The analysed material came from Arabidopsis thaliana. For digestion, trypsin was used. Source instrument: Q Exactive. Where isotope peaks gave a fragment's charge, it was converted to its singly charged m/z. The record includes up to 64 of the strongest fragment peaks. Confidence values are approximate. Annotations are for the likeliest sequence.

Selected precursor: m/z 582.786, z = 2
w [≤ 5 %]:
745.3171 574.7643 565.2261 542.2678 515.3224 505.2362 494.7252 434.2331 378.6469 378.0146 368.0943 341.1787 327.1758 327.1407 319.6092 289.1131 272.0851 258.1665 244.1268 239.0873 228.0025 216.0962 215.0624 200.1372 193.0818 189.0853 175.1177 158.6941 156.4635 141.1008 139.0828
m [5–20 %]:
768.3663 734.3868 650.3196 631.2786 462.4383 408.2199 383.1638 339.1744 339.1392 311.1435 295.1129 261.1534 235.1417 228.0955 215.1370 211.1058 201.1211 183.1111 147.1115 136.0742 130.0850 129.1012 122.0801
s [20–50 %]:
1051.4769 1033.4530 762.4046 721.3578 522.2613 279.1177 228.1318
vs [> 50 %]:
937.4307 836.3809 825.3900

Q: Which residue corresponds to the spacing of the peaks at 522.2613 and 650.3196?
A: The separation is 128.0583, consistent with glutamine (Q) at residue mass 128.0586.

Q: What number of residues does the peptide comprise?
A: 10 residues long.

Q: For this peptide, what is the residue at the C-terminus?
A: K, lysine.

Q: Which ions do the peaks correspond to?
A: 147.1115 -> y1 +K, 261.1534 -> y2 +N, 408.2199 -> y3 +F, 522.2613 -> y4 +N, 650.3196 -> y5 +Q, 721.3578 -> y6 +A, 836.3809 -> y7 +D, 937.4307 -> y8 +T, 1051.4769 -> y9 +N, 228.1318 -> b2 +LN, 129.1012 -> y1-H2O, 130.0850 -> y1-NH3, 244.1268 -> y2-NH3, 505.2362 -> y4-NH3, 1033.4530 -> y9-H2O, 211.1058 -> b2-NH3, 200.1372 -> a2, 216.0962 -> int. NT

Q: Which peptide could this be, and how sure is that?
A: LNTDAQNFNK, probability 0.99

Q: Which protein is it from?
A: GDSL esterase/lipase APG (APG, Q9LU14), residues 242 to 251 (shared; other genes: 1).